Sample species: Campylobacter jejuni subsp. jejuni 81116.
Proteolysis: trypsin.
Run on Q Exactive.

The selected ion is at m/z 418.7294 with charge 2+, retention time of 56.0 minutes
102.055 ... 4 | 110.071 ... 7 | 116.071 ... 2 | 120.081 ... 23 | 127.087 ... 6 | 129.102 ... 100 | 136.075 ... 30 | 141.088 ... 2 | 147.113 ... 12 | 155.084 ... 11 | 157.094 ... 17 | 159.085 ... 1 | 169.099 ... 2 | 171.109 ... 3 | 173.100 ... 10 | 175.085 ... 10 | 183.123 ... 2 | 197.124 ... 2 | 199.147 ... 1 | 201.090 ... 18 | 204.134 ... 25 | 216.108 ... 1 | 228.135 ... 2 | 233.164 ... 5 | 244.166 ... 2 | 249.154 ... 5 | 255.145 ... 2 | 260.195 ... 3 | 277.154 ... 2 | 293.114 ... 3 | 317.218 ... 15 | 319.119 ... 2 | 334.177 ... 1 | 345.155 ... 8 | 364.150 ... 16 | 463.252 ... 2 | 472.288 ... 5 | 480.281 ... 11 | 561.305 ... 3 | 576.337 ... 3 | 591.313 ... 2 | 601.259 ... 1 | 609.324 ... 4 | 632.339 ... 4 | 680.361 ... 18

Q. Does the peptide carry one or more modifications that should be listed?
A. No, none to report.

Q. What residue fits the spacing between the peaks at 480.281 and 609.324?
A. The match is glutamate (E): gap 129.043, residue mass 129.043.

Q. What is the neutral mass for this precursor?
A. 835.444 Da. Working: subtract the proton mass 1.00728 from the m/z, then multiply by 2.

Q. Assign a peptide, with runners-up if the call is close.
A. GVAEYLGK (99%)

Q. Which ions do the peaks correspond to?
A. 129.102: a2; 136.075: Imm-Y; 204.134: y2; 680.361: y6; 364.150: int(AEY); 317.218: y3; 147.113: y1; 480.281: y4; 102.055: Imm-E; 609.324: y5; 293.114: int(EY); 277.154: int(YL); 463.252: y4-NH3; 591.313: y5-H2O; 228.135: b3; 334.177: int(YLG)

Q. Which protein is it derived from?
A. 26 kDa antigen (CHQ01_06000, A0A5T2BMU8), residues 186 to 193; number of other genes with the same peptide: 5.

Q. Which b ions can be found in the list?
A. b3.